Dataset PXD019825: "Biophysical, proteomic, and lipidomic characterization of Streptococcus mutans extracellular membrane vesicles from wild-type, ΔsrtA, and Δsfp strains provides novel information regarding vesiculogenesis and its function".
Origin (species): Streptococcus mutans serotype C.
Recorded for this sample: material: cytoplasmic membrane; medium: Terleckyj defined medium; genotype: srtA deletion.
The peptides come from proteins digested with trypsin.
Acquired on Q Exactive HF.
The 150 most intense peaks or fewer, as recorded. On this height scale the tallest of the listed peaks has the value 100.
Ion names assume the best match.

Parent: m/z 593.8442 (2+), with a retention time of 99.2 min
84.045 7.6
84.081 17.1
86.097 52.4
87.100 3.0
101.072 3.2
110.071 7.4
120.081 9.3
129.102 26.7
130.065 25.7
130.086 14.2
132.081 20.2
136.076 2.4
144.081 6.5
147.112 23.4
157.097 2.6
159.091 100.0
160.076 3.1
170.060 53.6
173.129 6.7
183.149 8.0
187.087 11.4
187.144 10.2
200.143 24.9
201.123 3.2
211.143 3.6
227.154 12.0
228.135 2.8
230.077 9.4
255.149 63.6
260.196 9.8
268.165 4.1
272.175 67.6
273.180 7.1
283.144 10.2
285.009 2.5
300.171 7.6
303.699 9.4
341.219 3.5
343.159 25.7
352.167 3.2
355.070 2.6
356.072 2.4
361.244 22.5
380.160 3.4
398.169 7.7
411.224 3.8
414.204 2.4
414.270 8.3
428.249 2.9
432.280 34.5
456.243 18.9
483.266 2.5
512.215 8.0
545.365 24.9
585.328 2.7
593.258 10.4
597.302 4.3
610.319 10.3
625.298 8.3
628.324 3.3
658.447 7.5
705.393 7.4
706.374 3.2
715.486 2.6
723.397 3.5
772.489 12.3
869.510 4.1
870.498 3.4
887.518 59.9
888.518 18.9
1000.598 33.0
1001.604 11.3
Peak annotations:
imm(K-NH3)	84.081
imm(L/I)	86.097
imm(L/I) isotope	87.100
y1-H2O	129.102
y1-NH3	130.086
y1	147.112
imm(W)	159.091
internal NL	228.135
internal DN	230.077
y2	260.196
a2	272.175
a2 isotope	273.180
b2	300.171
internal NLI	341.219
internal LDN	343.159
y3	361.244
y4-H2O	414.270
y4	432.280
internal LDNL	456.243
b4-NH3	512.215
y5	545.365
precursor-NH3++	585.328
b5-NH3	625.298
y6	658.447
y7	772.489
y8-H2O	869.510
y8-NH3	870.498
y8	887.518
y8 isotope	888.518
y9	1000.598
y9 isotope	1001.604
First choice: WLDNLIATIK, 99%
PTMs: none
Chemical formula: C56H91N13O15
Calculated mass: 1185.6758 Da
Bonds covered: 9 of 9
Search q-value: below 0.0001
Protein's organism: Streptococcus mutans
Measured neutral mass: 1185.674 Da